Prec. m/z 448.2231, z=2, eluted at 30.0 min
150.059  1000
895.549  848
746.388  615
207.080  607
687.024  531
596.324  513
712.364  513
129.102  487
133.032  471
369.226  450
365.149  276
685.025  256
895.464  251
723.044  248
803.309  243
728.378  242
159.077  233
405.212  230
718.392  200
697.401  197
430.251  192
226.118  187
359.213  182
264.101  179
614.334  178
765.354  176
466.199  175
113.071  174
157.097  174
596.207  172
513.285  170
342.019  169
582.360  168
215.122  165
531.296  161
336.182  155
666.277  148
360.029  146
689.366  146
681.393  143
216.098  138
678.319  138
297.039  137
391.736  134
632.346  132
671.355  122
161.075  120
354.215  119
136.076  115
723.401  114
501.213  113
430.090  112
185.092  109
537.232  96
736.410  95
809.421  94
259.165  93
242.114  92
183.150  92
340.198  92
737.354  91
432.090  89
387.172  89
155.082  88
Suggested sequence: KVMATTGGM (near certain, 99%)
Modifications: none
Molecular formula: C36H66N10O12S2
Precursor error: +1.5 ppm
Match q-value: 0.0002
Fragment assignments: {"y1+": 150.059, "y2+": 207.080, "y3+": 264.101, "y4+": 365.149, "y5+": 466.199, "y6+": 537.232, "b3+": 359.213, "b4+": 430.251, "b5+": 531.296, "b6+": 632.346, "b7+": 689.366, "b8+": 746.388, "b5-H2O+": 513.285, "b6-H2O+": 614.334, "b7-H2O+": 671.355, "b7-H2O++": 336.182, "b8-H2O+": 728.378, "a8+": 718.392, "internal-TGG": 216.098}

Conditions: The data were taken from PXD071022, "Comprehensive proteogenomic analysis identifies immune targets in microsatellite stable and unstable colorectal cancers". Species sampled: Homo sapiens. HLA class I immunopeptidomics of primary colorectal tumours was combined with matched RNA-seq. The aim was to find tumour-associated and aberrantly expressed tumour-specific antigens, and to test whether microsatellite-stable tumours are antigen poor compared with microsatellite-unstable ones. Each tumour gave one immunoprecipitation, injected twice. Recorded for this sample: material: primary tumor tissue (colon); clinical group: colorectal adenocarcinoma; extract: HLA class I peptides (W6/32 immunoprecipitation). The experiment did not involve protease digestion of the sample. Instrument for these spectra: Orbitrap Ascend.